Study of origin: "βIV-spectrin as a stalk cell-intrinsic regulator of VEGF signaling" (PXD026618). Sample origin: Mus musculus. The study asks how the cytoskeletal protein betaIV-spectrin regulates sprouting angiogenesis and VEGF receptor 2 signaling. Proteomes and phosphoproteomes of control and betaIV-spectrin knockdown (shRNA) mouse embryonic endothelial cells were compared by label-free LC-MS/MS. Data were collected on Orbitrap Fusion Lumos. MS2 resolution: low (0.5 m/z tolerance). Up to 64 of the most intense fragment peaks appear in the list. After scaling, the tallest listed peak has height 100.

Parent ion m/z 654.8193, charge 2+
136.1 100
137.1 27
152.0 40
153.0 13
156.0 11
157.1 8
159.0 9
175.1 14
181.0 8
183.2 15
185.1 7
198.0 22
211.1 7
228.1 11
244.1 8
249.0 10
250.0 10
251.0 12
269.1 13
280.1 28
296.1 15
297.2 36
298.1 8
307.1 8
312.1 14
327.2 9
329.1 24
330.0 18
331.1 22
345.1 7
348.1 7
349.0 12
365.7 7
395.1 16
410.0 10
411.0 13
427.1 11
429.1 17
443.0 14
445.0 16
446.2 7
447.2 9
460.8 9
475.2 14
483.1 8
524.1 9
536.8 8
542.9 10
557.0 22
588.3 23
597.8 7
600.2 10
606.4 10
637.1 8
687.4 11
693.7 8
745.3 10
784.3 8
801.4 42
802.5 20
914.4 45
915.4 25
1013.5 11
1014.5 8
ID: S[Phospho]QVINVIGNER
Reliability: very high
Error: +0.4 ppm | Bonds covered: 7 of 10 | Protein: Dedicator of cytokinesis protein 1 (Dock1, Q8BUR4) | Species: Mus musculus | Neutral mass: 1307.624 Da | Stretches of unproven order: S1-Q2, G8-E10
Assignments: 914.4 = y8+ | 801.4 = y7+ | 297.2 = b3-H3PO4+ | 915.4 = y8+ M+1 | 588.3 = y5+ | 198.0 = b2-H3PO4+ | 802.5 = y7+ M+1 | 395.1 = b3+ | 296.1 = b2+ | 475.2 = y4+ | 175.1 = y1+ | 1013.5 = y9+ | 687.4 = y6+ | 1014.5 = y9+ M+1 | 784.3 = y7-NH3+